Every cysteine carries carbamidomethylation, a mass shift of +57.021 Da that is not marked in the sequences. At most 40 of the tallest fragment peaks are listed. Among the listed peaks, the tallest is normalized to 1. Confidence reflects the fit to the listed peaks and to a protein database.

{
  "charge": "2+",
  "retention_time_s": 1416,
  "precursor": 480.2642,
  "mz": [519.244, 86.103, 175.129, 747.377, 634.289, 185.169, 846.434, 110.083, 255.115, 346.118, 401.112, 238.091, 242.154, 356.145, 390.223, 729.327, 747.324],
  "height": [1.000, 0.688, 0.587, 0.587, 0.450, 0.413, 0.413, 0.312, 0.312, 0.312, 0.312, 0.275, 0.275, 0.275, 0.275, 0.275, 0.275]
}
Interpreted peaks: y4 = 519.244, y5 = 634.289, y6 = 747.377, y7 = 846.434
First choice: IVIDETNR
Reliability: 0.99
Elemental formula: C40H70N12O15; Theoretical neutral mass: 958.5084 Da; Species: Helicobacter pylori; Precursor neutral mass: 958.514 Da; Residues the ladder does not order: E5-R8

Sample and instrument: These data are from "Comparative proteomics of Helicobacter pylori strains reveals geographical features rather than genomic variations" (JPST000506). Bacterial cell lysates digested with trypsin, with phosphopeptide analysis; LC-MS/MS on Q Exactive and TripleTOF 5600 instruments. Digest: trypsin.